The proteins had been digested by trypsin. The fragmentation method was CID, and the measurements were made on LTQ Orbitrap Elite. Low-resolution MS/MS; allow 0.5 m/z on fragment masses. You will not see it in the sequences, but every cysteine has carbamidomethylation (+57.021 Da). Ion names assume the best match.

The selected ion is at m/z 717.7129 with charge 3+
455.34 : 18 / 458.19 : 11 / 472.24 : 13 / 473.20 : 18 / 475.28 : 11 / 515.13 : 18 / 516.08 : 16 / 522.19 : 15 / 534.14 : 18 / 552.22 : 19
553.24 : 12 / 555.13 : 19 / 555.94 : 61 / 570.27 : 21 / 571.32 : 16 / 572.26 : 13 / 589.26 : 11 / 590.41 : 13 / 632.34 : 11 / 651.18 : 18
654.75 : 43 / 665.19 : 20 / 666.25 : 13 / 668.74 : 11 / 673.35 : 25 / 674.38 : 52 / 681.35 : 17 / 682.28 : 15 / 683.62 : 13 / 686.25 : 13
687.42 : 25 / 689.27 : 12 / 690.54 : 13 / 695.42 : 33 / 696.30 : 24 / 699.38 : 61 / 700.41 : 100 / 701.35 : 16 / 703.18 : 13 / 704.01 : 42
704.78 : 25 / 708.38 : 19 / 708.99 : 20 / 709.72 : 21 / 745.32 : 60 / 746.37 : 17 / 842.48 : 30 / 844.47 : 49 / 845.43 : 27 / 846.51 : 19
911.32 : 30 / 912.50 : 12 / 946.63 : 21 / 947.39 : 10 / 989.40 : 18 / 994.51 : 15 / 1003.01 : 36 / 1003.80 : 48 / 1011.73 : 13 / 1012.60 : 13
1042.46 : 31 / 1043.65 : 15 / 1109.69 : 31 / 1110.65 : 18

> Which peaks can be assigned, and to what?
b10++ = 570.27, y5 = 589.26, y12++ = 654.75, y13++ or b13++ = 704.01, b6 or y6 = 745.32, y7 = 842.48, b7 = 844.47, b7 isotope = 845.43, b16++ = 911.32, b17++ = 946.63, b18++ = 1003.01, y9 = 1012.60, b9 = 1042.46, b9 isotope = 1043.65, y10 = 1109.69, y10 isotope = 1110.65

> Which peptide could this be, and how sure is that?
NVMREDVPTPGIPREEALK
ID confidence: near certain
Not ruled out: nothing close

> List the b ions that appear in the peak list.
b7, b9, b10, b16, b17 and b18.

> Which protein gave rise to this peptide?
Aspartyl/glutamyl-tRNA(Asn/Gln) amidotransferase subunit C (gatC, A0A7W0C121), residues 61 to 79.

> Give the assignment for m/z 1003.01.
At m/z 1003.01: b18++, corresponding to the first 18 residues (NVMREDVPTPGIPREEAL), charge 2+.